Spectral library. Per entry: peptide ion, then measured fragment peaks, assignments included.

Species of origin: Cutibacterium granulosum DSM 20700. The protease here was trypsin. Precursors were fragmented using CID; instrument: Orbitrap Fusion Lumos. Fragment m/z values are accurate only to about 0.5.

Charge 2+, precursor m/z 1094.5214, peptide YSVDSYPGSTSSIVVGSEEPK
465.26 = 35 "b(4)+", 495.14 = 19, 516.23 = 115, 534.17 = 33 "b(5)-H2O+",
535.28 = 20, 583.28 = 24, 646.32 = 187 "y(6)+", 647.32 = 28 "y(6)+ iso1",
669.39 = 29, 679.29 = 27, 687.16 = 27, 697.25 = 88 "b(6)-H2O+",
715.28 = 48 "b(6)+", 745.42 = 137 "y(7)+", 746.46 = 19 "y(7)+ iso1", 782.52 = 20,
819.13 = 48 "y(16)++", 838.46 = 63, 839.47 = 34, 844.54 = 141 "y(8)+",
845.45 = 33 "y(8)+ iso1", 938.48 = 37 "b(9)-H2O+", 948.49 = 19, 957.52 = 38 "y(9)+",
991.94 = 24, 1000.51 = 21, 1019.63 = 25, 1030.78 = 34,
1031.56 = 21, 1044.59 = 36 "y(10)+", 1060.93 = 20, 1076.57 = 117,
1077.66 = 74, 1081.71 = 29, 1082.66 = 23, 1131.70 = 43 "y(11)+",
1168.60 = 44, 1169.64 = 63, 1170.52 = 25, 1232.73 = 47 "y(12)+",
1233.76 = 32 "y(12)+ iso1", 1283.73 = 27, 1309.00 = 30, 1319.82 = 23 "y(13)+",
1331.57 = 32, 1344.87 = 19, 1376.88 = 28 "y(14)+", 1437.83 = 28,
1443.61 = 20 "b(14)+", 1456.93 = 31, 1473.85 = 1000 "y(15)+", 1474.83 = 461 "y(15)+ iso1",
1475.66 = 43, 1524.92 = 37 "b(15)-H2O+", 1525.86 = 36 "b(15)-H2O+ iso1", 1535.66 = 25,
1542.89 = 20 "b(15)+", 1576.96 = 20, 1577.78 = 29, 1578.97 = 28,
1636.95 = 32 "y(16)+", 1638.03 = 29 "y(16)+ iso1", 1724.94 = 27, 1945.02 = 22 "b(19)+"
Estimated confidence: 99%

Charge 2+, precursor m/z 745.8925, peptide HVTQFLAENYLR
237.15 = 270 "b(2)+", 238.12 = 91, 276.13 = 81, 421.16 = 104,
428.30 = 856, 451.31 = 283 "y(3)+", 466.26 = 75 "b(4)+", 492.34 = 226,
499.38 = 166, 537.26 = 75, 559.16 = 75, 565.46 = 108 "y(4)+",
566.30 = 183, 567.43 = 110, 611.46 = 76, 613.40 = 242 "b(5)+",
614.44 = 78 "b(5)+ iso1", 620.40 = 272, 621.27 = 88, 633.37 = 74,
659.32 = 84, 665.34 = 84, 691.35 = 266, 692.37 = 148,
694.55 = 111, 695.40 = 85, 696.41 = 73, 708.61 = 94,
725.46 = 77, 726.41 = 381 "b(6)+", 727.46 = 144 "b(6)+ iso1", 729.47 = 77,
737.17 = 553 "precursor-H2O++", 737.93 = 281, 752.44 = 78, 765.31 = 320 "y(6)+",
766.39 = 129 "y(6)+ iso1", 773.86 = 72, 797.50 = 82 "b(7)+", 804.57 = 340,
805.51 = 180, 812.14 = 96, 839.49 = 134, 873.88 = 94,
878.51 = 146 "y(7)+", 879.47 = 194, 897.47 = 136, 906.06 = 317,
909.14 = 78, 926.51 = 121 "b(8)+", 927.58 = 75 "b(8)+ iso1", 973.68 = 100,
982.93 = 106, 995.62 = 129, 1025.63 = 121 "y(8)+", 1026.67 = 133,
1041.64 = 184, 1154.63 = 98, 1155.64 = 74, 1237.57 = 73 "y(10)-NH3+",
1254.70 = 441 "y(10)+", 1255.77 = 1000, 1256.72 = 621, 1354.81 = 94
Estimated confidence: 99%

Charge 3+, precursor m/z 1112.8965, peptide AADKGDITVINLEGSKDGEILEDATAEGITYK
411.28 = 311 "y(3)+", 558.27 = 368 "b(6)+", 581.38 = 547 "y(5)+", 582.29 = 241 "y(5)+ iso1",
659.38 = 199, 671.36 = 962 "b(7)+", 672.32 = 404 "b(7)+ iso1", 710.40 = 255 "y(6)+",
772.37 = 288 "b(8)+", 781.40 = 481 "y(7)+", 782.51 = 370, 799.37 = 199,
800.44 = 223, 865.11 = 213, 871.49 = 432 "b(9)+", 872.47 = 358,
882.51 = 652 "y(8)+", 953.56 = 1000 "y(9)+", 954.64 = 313 "y(9)+ iso1", 955.56 = 205,
984.55 = 748 "b(10)+", 985.61 = 543 "b(10)+ iso1", 999.37 = 557 "y(19)++", 1000.39 = 304,
1027.72 = 213, 1043.51 = 286, 1044.55 = 278, 1068.61 = 830 "y(10)+",
1069.62 = 684 "y(10)+ iso1", 1070.81 = 580, 1095.53 = 260, 1096.60 = 236,
1098.50 = 197 "b(11)+", 1100.93 = 220, 1136.07 = 228, 1177.61 = 491,
1178.40 = 260, 1193.33 = 488, 1194.36 = 234, 1197.62 = 707 "y(11)+",
1198.67 = 572 "y(11)+ iso1", 1233.86 = 369 "y(23)++", 1234.89 = 438, 1283.57 = 394 "y(24)++",
1310.83 = 762 "y(12)+", 1311.72 = 732 "y(12)+ iso1", 1312.58 = 310, 1315.69 = 209,
1334.42 = 757, 1340.85 = 466 "b(13)+", 1341.78 = 503, 1342.71 = 455,
1391.37 = 470, 1423.80 = 455 "y(13)+", 1424.81 = 476 "y(13)+ iso1", 1425.90 = 272,
1464.77 = 252, 1476.64 = 613 "y(28)++", 1477.50 = 916, 1609.97 = 703 "y(15)+",
1610.88 = 331 "y(15)+ iso1", 1611.94 = 274, 1724.86 = 231 "y(16)+", 1725.95 = 329
Estimated confidence: 99%

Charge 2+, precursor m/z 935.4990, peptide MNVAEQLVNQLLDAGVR
306.30 = 56, 331.27 = 268 "y(3)+", 402.26 = 403 "y(4)+", 403.30 = 140 "y(4)+ iso1",
446.25 = 66, 517.37 = 694 "y(5)+", 518.30 = 159 "y(5)+ iso1", 528.23 = 67 "b(5)-NH3+",
545.25 = 98 "b(5)+", 561.35 = 68, 630.37 = 411 "y(6)+", 631.38 = 116 "y(6)+ iso1",
658.29 = 62, 673.32 = 72 "b(6)+", 674.35 = 103, 743.54 = 368 "y(7)+",
744.42 = 80 "y(7)+ iso1", 769.41 = 124 "b(7)-NH3+", 786.43 = 299 "b(7)+", 787.42 = 188 "b(7)+ iso1",
854.57 = 58 "y(8)-NH3+", 868.39 = 264 "b(8)-NH3+", 869.39 = 142 "b(8)-NH3+ iso1", 871.53 = 210 "y(8)+",
872.48 = 164, 885.47 = 567 "b(8)+", 886.65 = 172 "b(8)+ iso1", 900.65 = 156,
918.17 = 72, 927.22 = 178, 985.61 = 1000 "y(9)+", 986.67 = 415 "y(9)+ iso1",
999.56 = 83 "b(9)+", 1000.52 = 57 "b(9)+ iso1", 1067.54 = 54 "y(10)-NH3+", 1084.67 = 512 "y(10)+",
1085.76 = 232 "y(10)+ iso1", 1098.59 = 101, 1110.68 = 102 "b(10)-NH3+", 1127.68 = 80 "b(10)+",
1128.71 = 162, 1197.79 = 179 "y(11)+", 1198.71 = 177, 1223.62 = 60 "b(11)-NH3+",
1240.77 = 283 "b(11)+", 1241.76 = 122 "b(11)+ iso1", 1308.97 = 94, 1325.98 = 150,
1326.83 = 160, 1336.90 = 161, 1338.75 = 68, 1353.85 = 283 "b(12)+",
1354.83 = 222 "b(12)+ iso1", 1355.81 = 102, 1455.89 = 147, 1468.86 = 173 "b(13)+",
1469.92 = 165 "b(13)+ iso1", 1522.68 = 58 "b(14)-NH3+", 1527.00 = 105, 1540.03 = 170,
1540.91 = 239, 1596.83 = 57 "b(15)+", 1695.98 = 111 "b(16)+", 1696.97 = 91 "b(16)+ iso1"
Estimated confidence: 99%